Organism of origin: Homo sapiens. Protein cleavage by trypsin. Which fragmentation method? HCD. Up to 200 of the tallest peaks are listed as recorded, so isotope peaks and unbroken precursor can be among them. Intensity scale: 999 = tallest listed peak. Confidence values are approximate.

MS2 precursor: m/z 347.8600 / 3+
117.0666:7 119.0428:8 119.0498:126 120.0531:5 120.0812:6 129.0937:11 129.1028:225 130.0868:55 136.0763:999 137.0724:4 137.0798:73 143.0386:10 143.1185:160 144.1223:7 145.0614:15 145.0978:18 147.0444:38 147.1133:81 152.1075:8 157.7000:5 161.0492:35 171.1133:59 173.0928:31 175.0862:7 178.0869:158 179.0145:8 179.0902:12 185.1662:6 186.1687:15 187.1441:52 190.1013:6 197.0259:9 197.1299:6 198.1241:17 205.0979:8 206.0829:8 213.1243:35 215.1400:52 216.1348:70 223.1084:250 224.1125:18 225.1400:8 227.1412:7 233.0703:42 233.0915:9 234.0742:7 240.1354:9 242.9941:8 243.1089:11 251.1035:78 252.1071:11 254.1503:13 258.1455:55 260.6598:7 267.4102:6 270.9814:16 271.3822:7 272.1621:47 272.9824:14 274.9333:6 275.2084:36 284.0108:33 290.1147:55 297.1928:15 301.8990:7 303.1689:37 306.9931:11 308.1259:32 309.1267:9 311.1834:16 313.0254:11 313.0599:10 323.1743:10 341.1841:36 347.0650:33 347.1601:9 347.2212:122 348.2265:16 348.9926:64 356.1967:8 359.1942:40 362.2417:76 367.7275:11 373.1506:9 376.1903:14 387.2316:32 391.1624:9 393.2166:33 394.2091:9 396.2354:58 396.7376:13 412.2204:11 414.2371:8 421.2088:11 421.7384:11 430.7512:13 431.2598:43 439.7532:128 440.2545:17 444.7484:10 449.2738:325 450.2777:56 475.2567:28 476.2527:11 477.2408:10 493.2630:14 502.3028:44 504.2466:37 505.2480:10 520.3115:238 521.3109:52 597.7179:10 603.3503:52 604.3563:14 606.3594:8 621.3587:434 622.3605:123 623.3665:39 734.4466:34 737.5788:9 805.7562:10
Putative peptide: YSGLTASSKK
Assignment confidence: fairly high
Explained intensity: 79%
Backbone bonds with an ion: 9 of 9
From protein: Uncharacterized protein KIAA1143 (KIAA1143, Q96AT1)
Precursor neutral mass: 1040.558 Da
Annotation: 117.0666 [int. SG-CO]; 129.1028 [y(1)-H2O]; 130.0868 [y(1)-NH3]; 136.0763 [Imm-Y]; 137.0798 [Imm-Y isotope]; 143.1185 [int. GL-CO]; 144.1223 [int. GL-CO isotope]; 145.0614 [int. SG]; 145.0978 [int. TA-CO]; 147.1133 [y(1)]; 171.1133 [int. GL]; 173.0928 [int. TA]; 187.1441 [int. LT-CO]; 197.1299 [int. LT-H2O]; 215.1400 [int. LT]; 216.1348 [y(4)-H2O++]; 223.1084 [a(2)]; 224.1125 [a(2) isotope]; 225.1400 [y(4)++]; 233.0915 [b(2)-H2O]; 240.1354 [int. SGL-H2O]; 251.1035 [b(2)]; 252.1071 [b(2) isotope]; 254.1503 [int. GLT-H2O]; 258.1455 [int. SGL]; 260.6598 [y(5)++]; 272.1621 [int. GLT]; 275.2084 [y(2)]; 290.1147 [b(3)-H2O]; 303.1689 [int. SSK]; 308.1259 [b(3)]; 309.1267 [b(3) isotope]; 311.1834 [y(6)++]; 347.1601 [int. TASS]; 359.1942 [int. SGLT]; 362.2417 [y(3)]; 367.7275 [y(7)++]; 387.2316 [y(8)-H2O++]; 393.2166 [a(4)]; 396.2354 [y(8)++]; 396.7376 [y(8)++ isotope]; 421.2088 [b(4)]; 430.7512 [y(9)-H2O++]; 431.2598 [y(4)-H2O]; 439.7532 [y(9)++]; 440.2545 [y(9)++ isotope]; 449.2738 [y(4)]; 450.2777 [y(4) isotope]; 502.3028 [y(5)-H2O]; 504.2466 [b(5)-H2O]; 505.2480 [b(5)-H2O isotope]; 520.3115 [y(5)]; 521.3109 [y(5) isotope]; 603.3503 [y(6)-H2O]; 604.3563 [y(6)-H2O isotope]; 621.3587 [y(6)]; 622.3605 [y(6) isotope]; 623.3665 [y(6) 2nd isotope]; 734.4466 [y(7)]